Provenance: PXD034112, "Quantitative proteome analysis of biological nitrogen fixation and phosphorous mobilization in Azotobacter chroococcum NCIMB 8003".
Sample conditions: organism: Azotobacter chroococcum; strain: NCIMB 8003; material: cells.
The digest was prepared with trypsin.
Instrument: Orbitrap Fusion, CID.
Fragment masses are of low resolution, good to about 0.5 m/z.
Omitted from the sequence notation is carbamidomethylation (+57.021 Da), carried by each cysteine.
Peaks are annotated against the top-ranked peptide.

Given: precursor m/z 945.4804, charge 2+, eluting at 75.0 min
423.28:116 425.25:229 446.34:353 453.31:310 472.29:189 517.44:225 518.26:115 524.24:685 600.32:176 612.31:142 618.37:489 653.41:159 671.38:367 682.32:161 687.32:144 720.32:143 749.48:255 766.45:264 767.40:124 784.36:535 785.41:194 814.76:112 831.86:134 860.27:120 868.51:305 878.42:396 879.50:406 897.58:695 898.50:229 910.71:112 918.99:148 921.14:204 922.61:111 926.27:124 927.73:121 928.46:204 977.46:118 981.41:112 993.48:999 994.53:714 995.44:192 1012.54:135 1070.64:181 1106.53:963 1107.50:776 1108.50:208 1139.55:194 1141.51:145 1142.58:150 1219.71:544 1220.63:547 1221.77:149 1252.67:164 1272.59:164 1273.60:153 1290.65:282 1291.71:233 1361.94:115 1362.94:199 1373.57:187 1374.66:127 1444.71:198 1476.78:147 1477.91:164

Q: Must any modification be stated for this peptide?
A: No, none.

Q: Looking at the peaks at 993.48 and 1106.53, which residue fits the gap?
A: The separation is 113.05, consistent with leucine or isoleucine (L/I) at residue mass 113.08.

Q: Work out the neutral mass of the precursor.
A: 1888.946 Da; that is (m/z − 1.00728) times 2.

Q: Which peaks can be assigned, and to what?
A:
446.34: y4
517.44: y5 +A
618.37: y6 +T
749.48: y7 +M
878.42: y8 +E
993.48: y9 +D
1106.53: y10 +L
1219.71: y11 +L
1290.65: y12 +A
1361.94: y13 +A
1476.78: y14 +D
600.32: b7
671.38: b8 +A
784.36: b9 +L
897.58: b10 +L
1012.54: b11 +D
1141.51: b12 +E
1272.59: b13 +M
1373.57: b14 +T
1444.71: b15 +A
653.41: b8-H2O
766.45: b9-H2O
879.50: b10-H2O
767.40: b9-H2O 13C
785.41: b9 13C
898.50: b10 13C
994.53: y9 13C
1107.50: y10 13C
1273.60: b13 13C
1291.71: y12 13C
1374.66: b14 13C
1477.91: y14 13C

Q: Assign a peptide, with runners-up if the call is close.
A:
- GDAGLDAALLDEMTASLAR - 0.99